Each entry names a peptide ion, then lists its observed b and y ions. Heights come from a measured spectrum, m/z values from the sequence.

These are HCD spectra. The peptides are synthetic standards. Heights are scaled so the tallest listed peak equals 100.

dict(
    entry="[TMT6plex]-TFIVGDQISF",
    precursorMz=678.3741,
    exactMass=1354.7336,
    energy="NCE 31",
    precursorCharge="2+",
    mzs=[166.0863,253.1183,331.2179,478.2863,591.3704,690.4388,747.4603,862.4872,990.5458,1103.6299,1190.6619],
    intensities=[16,23,1,9,55,54,16,45,100,18,2],
    label=["y1","y2","b1","b2","b3","b4","b5","b6","b7","b8","b9"]
)

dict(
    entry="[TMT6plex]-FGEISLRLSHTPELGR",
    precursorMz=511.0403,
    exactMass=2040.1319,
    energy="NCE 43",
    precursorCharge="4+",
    mzs=[175.1190,232.1404,286.1635,336.6874,345.2245,377.2386,434.2601,474.2671,490.9471,516.8056,563.3027,571.3198,573.3477,616.8636,676.3867,683.3835,685.3931,763.4188,876.5028],
    intensities=[40,19,44,1,73,11,19,60,4,37,62,100,14,60,14,1,12,11,4],
    label=["y1","y2","y5++","y6++","y3","b1","b2","y4","b11+++","b7++","b3","y5","b8++","b9++","b4","y12++","b10++","b5","b6"]
)

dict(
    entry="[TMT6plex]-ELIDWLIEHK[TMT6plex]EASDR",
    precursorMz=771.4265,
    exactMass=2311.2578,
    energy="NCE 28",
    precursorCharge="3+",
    mzs=[175.1190,359.2128,377.1779,448.2150,472.2969,536.2908,577.2576,585.3809,600.8121,657.3542,700.4079,713.8962,806.9359,864.4493,886.4872,920.9914,933.0323,934.5155,968.5508,977.5334,999.5712,1069.5803,1071.5745,1112.6553,1200.6171,1241.6979,1313.7010],
    intensities=[100,19,10,18,18,35,14,13,10,15,96,11,85,11,29,11,16,11,14,20,24,77,18,9,16,14,11],
    label=["y1","b1","y3","y4","b2","y7++","y5","b3","y8++","y9++","b4","y10++","y11++","y12++","b5","y13++","b11++","y6","b12++","y14++","b6","b14++","y7","b7","y8","b8","y9"]
)

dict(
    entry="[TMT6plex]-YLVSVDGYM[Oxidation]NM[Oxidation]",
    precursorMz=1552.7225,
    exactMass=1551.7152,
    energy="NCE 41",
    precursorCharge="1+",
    mzs=[393.2336,506.3176,605.3860,692.4180,791.4865,906.5134,963.5349,1126.5981],
    intensities=[100,85,47,32,4,21,10,2],
    label=["b1","b2","b3","b4","b5","b6","b7","b8"]
)

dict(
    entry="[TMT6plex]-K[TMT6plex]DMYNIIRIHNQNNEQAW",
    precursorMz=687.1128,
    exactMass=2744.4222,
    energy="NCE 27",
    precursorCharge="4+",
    mzs=[205.0972,276.1343,294.2177,351.7312,404.1928,417.2514,498.2952,498.7831,555.8045,581.6762,612.3466,619.6905,662.3767,668.8886,700.3910,702.4550,738.4053,746.9391,781.4195,803.4812,818.4211,824.1057,847.7847,872.0106,929.0321,993.0614,1171.6256],
    intensities=[79,56,1,13,4,1,4,3,1,14,6,14,17,1,21,3,38,3,100,4,24,100,49,6,3,3,1],
    label=["y1","y2","b1++","b2++","y3","b3++","b8+++","b4++","b5++","b10+++","b6++","b11+++","b12+++","b7++","b13+++","b2","b14+++","b8++","b15+++","b9++","y13++","b16+++","b17+++","b10++","b11++","b12++","b15++"]
)

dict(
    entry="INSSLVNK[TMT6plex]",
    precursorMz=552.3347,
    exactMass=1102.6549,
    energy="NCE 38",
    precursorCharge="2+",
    mzs=[228.1343,315.1663,376.2757,402.1983,490.3187,589.3871,702.4711,789.5032,876.5352,990.5781],
    intensities=[32,8,43,8,100,76,21,16,22,3],
    label=["b2","b3","y1","b4","y2","y3","y4","y5","y6","y7"]
)

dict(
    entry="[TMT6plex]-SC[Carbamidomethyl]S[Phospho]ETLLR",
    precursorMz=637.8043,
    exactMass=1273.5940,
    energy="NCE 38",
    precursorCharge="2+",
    mzs=[175.1190,288.2030,317.2022,401.2871,477.2329,502.3347,631.3774],
    intensities=[100,12,18,5,8,22,11],
    label=["y1","y2","b1","y3","b2","y4","y5"]
)

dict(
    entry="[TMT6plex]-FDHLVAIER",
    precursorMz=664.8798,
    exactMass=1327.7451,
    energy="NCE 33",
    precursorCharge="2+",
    mzs=[175.1190,304.1616,371.7079,377.2386,421.2421,456.7607,488.2827,492.2656,577.8240,587.3511,629.3245,700.4352,742.4086,837.4941,841.4769,912.5141,952.5211,1025.5981,1154.6407],
    intensities=[54,3,30,10,31,54,11,83,5,15,36,15,29,100,26,25,24,13,23],
    label=["y1","y2","b4++","b1","b5++","b6++","y4","b2","b8++","y5","b3","y6","b4","y7","b5","b6","y8","b7","b8"]
)

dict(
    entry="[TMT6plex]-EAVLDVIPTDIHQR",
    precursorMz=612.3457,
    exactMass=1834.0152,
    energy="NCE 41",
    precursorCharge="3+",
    mzs=[175.1190,303.1775,359.2128,385.2012,430.2499,433.7276,440.2365,529.3184,553.3205,642.4024,668.3475,757.4293,769.3951,856.4977,866.4479,979.5320],
    intensities=[7,4,6,2,14,4,6,27,22,10,8,100,10,14,39,2],
    label=["y1","y2","b1","y6++","b2","y7++","y3","b3","y4","b4","y5","b5","y6","b6","y7","y8"]
)

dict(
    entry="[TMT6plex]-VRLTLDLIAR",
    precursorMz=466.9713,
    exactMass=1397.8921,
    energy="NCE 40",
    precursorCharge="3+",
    mzs=[175.1190,243.1735,246.1561,329.2386,350.2394,359.2401,406.7814,464.2949,472.3242,485.3397,520.8369,535.8376,577.3790,587.3511,612.8975,699.4715,700.4352,801.4828,914.5670,927.5825,1040.6665],
    intensities=[42,13,10,9,3,13,3,100,37,1,16,1,4,26,3,2,11,9,7,17,5],
    label=["y1","b2++","y2","b1","b4++","y3","b5++","b6++","y4","b2","b7++","y9++","b8++","y5","b9++","b4","y6","y7","y8","b6","b7"]
)